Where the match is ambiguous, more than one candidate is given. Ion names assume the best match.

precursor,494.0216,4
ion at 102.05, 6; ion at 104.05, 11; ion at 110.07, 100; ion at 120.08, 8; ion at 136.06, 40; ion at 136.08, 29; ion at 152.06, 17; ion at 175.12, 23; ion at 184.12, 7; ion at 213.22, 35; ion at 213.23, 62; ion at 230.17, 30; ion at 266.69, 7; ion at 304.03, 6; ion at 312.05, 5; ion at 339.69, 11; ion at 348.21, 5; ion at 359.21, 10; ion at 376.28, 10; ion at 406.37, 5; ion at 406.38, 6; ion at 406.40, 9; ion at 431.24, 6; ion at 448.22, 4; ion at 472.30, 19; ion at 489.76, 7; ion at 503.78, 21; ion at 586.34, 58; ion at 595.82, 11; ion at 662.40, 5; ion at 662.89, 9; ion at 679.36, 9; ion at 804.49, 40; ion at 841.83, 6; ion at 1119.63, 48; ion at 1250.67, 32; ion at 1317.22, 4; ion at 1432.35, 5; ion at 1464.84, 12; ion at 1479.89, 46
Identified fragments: 376.28 -> y1 +K(tmt); 266.69 -> y2^2+ +R; 804.49 -> y5 +TGN; 503.78 -> y7^2+ +SD; 1119.63 -> y8 +L; 1250.67 -> y9 +M; 359.21 -> b1 +(tmt)-E; 472.30 -> b2 +L; 586.34 -> b3 +N; 489.76 -> prec-17^4+; 102.05 -> Imm-E; 104.05 -> Imm-M; 110.07 -> Imm-H; 230.17 -> intact tag
Proposed peptide: (tmt)-ELNHMLSDTGNRK(tmt), 0.99
Chemical formula: C77[13C]8H143N23[15N]2O26S | Mass error: +0.4 ppm | Matched intensity: 51% | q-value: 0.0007 | Organism: Homo sapiens | Order not shown by the fragments: S7-D8, T9-N11

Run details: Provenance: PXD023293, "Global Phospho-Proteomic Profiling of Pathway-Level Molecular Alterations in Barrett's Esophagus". The analysed material came from Homo sapiens. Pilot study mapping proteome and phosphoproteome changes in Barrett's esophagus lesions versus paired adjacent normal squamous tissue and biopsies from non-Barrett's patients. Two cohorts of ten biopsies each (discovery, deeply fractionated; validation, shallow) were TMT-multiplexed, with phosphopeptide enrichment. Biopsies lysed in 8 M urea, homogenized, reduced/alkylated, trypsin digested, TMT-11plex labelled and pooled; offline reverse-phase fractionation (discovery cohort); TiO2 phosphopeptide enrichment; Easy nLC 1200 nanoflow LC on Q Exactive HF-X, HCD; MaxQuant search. Experimental condition: material: esophageal biopsy; multiplexed: Barrett's esophagus, paired adjacent normal and non-Barrett's control biopsies. Cleaved with trypsin. The mass spectrometer was Q Exactive HF-X. Note that fragments of known charge are reported as if singly charged.